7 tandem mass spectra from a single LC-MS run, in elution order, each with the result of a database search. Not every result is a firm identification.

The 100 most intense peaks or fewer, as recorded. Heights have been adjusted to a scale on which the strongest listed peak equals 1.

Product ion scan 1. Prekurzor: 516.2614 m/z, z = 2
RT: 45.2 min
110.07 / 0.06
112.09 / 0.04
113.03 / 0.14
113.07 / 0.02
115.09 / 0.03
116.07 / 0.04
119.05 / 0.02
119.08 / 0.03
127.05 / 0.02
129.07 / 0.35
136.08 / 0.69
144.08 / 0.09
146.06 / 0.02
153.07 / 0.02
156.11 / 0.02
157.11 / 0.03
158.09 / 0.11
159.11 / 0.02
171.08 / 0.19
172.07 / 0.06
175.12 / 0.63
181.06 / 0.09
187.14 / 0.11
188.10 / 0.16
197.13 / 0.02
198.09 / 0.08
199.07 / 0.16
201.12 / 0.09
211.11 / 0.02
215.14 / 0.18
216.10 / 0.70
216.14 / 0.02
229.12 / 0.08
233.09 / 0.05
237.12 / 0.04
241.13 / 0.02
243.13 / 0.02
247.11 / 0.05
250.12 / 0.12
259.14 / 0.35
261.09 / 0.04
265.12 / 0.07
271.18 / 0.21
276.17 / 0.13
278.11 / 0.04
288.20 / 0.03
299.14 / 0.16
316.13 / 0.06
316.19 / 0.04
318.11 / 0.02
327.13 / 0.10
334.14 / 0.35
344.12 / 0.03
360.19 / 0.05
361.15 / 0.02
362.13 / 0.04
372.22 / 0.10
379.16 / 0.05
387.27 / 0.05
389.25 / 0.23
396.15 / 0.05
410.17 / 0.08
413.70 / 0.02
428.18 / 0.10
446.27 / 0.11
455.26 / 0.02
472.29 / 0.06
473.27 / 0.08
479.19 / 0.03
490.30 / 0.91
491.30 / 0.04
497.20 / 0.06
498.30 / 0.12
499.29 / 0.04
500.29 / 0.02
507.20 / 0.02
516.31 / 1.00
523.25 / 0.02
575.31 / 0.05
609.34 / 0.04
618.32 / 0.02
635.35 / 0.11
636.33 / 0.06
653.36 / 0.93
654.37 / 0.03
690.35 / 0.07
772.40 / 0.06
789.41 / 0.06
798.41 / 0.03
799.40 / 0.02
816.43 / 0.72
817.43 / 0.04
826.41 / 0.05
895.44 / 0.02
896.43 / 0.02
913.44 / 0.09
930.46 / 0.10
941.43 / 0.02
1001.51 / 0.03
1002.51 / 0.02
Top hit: TNYYTLTR
Reliability: 0.99
Intensity explained: 64% | Protein's organism: Haloferax volcanii | Neutral mass: 1030.508 Da | Order taken from the database: none
Ions assigned: 653.36 = y5; 490.30 = y4; 816.43 = y6; 216.10 = b2; 136.08 = imm(Y); 175.12 = y1; 259.14 = y2-NH3; 389.25 = y3; 215.14 = internal TL; 199.07 = b2-NH3; 188.10 = a2; 299.14 = internal YY-CO; 276.17 = y2; 250.12 = internal NY-CO; 158.09 = y1-NH3; 187.14 = internal TL-CO; 635.35 = y5-H2O; 428.18 = internal YYT; 372.22 = y3-NH3; 930.46 = y7; 327.13 = internal YY; 913.44 = y7-NH3; 473.27 = y4-NH3; 198.09 = b2-H2O; 410.17 = internal YYT-H2O; 265.12 = internal YT; 636.33 = y5-NH3; 472.29 = y4-H2O; 247.11 = internal YT-H2O; 379.16 = b3; 112.09 = imm(R-NH3); 362.13 = b3-NH3; 817.43 = y6 isotope; 237.12 = internal YT-CO; 278.11 = internal NY; 491.30 = y4 isotope; 316.19 = internal TLT; 798.41 = y6-H2O; 654.37 = y5 isotope; 157.11 = y1-H2O; 197.13 = internal TL-H2O; 361.15 = b3-H2O

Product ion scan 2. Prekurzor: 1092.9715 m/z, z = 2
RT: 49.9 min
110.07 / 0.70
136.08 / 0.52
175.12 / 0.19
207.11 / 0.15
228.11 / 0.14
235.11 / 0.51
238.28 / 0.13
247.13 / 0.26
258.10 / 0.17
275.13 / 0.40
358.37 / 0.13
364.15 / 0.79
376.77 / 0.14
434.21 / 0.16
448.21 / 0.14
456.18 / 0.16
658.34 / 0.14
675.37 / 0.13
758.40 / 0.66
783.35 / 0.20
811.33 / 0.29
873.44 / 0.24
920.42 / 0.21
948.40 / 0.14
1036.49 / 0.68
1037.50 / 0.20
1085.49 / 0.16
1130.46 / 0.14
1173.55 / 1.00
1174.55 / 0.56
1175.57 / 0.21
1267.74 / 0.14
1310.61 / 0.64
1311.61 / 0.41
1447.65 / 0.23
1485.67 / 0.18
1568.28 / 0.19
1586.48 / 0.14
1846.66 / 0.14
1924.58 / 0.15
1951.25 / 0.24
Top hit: YAEYFHHHYDM(ox)QLAGMR
Reliability: 0.90
Intensity explained: 65% | Neutral mass: 2183.928 Da | Order taken from the database: Y1-A2, Y4-H6, H8-M11, Q12-L13, A14-M16
Ions assigned: 1173.55 = y10-CH4SO; 364.15 = b3; 110.07 = imm(H); 1036.49 = y9-CH4SO; 758.40 = y7-CH4SO; 1310.61 = y11-CH4SO; 1174.55 = y10-CH4SO isotope; 136.08 = imm(Y); 235.11 = b2; 1311.61 = y11-CH4SO isotope; 811.33 = b6; 1037.50 = y9-CH4SO isotope; 175.12 = y1; 434.21 = y4; 207.11 = a2; 658.34 = y6-NH3; 948.40 = b7; 675.37 = y6

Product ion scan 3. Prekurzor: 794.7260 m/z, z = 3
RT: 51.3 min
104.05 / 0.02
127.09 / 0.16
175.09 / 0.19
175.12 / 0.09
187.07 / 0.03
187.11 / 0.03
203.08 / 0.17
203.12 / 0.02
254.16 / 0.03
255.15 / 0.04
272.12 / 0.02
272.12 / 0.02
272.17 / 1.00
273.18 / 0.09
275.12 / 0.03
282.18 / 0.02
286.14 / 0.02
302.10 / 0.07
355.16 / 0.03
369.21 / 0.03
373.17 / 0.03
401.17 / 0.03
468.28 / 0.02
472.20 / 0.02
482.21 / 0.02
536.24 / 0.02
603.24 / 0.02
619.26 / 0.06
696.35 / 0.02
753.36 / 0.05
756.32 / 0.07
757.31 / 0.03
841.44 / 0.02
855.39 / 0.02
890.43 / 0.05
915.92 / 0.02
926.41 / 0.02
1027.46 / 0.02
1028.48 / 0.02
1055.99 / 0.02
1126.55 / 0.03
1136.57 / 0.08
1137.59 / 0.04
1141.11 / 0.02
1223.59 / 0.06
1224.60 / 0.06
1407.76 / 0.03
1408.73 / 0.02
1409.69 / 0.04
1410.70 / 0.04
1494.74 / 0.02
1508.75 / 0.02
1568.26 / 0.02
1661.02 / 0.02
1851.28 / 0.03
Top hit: AMVDGEVSVSPLAVHHGHATDPR
Reliability: 0.90
Intensity explained: 68% | Protein's organism: Haloferax volcanii | Neutral mass: 2381.156 Da | Order taken from the database: A1-M2, V3-E6, V7-V9, S10-A13, H18-D21
Ions assigned: 272.17 = y2; 175.09 = a2; 203.08 = b2; 175.12 = y1; 273.18 = y2 isotope; 302.10 = internal DGE; 753.36 = y7; 890.43 = y8; 255.15 = y2-NH3; 187.07 = internal GE; 401.17 = internal VDGE; 187.11 = internal VS; 373.17 = internal GEVS; 1126.55 = y10; 254.16 = y2-H2O; 275.12 = internal HH; 369.21 = internal SPLA; 286.14 = internal GEV; 1027.46 = y9; 1055.99 = b21++; 696.35 = y6; 1028.48 = y9 isotope; 603.24 = b6; 1494.74 = y14; 282.18 = internal PLA; 272.12 = internal VDG; 104.05 = imm(M)

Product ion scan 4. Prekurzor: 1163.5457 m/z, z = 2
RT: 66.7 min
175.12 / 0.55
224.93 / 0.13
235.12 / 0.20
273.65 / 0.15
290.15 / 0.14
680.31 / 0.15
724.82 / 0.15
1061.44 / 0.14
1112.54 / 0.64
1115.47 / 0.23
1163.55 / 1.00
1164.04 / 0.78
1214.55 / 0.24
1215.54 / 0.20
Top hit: AERWEQGEEVPHVVNFEDR
Reliability: 0.90
Intensity explained: 91% | Neutral mass: 2325.077 Da | Order taken from the database: A1-E9, P11-H12, N15-E17
Ions assigned: 1163.55 = parent++; 1164.04 = parent++ isotope; 1112.54 = y9; 175.12 = y1; 1214.55 = b10; 1115.47 = b9; 1215.54 = b10 isotope; 235.12 = internal PH; 724.82 = b12++; 680.31 = y5; 290.15 = y2

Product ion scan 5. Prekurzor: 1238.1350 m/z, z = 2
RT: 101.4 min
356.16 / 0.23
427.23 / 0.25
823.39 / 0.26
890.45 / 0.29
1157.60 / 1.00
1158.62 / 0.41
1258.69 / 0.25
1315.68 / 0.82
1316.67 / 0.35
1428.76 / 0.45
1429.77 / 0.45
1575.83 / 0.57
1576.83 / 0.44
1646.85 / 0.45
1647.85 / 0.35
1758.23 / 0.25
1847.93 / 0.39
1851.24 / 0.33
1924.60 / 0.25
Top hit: SGTVGAGVEAAFLGTPAVAVSSYHAR
Reliability: 0.60
Competing matches: other, 0.40
Neutral mass: 2474.255 Da
Ions assigned: 1157.60 = y11; 1315.68 = y13; 1575.83 = y15; 1429.77 = y14 isotope; 1428.76 = y14; 1576.83 = y15 isotope; 1316.67 = y13 isotope; 890.45 = y8

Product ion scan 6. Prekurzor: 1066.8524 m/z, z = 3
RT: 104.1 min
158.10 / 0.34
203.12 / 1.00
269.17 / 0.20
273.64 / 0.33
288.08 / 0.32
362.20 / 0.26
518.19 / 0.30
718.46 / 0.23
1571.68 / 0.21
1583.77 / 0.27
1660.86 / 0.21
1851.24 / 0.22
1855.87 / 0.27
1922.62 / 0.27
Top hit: MVDGDIEGSIVNISSVGAERPFSGQGAYGASK
Reliability: 0.60
Competing matches: other, 0.40
Neutral mass: 3197.535 Da
Ions assigned: 203.12 = a2; 288.08 = internal DGD; 518.19 = b5; 1855.87 = y19; 362.20 = y4

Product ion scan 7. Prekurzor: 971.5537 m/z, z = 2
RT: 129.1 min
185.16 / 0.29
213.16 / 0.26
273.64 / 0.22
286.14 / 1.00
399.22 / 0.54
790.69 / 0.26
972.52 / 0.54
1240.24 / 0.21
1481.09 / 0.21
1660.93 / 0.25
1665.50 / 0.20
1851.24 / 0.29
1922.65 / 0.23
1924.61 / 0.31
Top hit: ADVIVIGGGPAGLTTALFAAK
Reliability: 0.60
Competing matches: other, 0.40
Neutral mass: 1941.093 Da
Ions assigned: 286.14 = b3; 399.22 = b4

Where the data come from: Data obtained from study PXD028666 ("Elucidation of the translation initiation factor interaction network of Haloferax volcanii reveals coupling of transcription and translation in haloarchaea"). Species sampled: Haloferax volcanii. The peptides come from proteins digested with trypsin. These are HCD spectra acquired on LTQ Orbitrap Velos.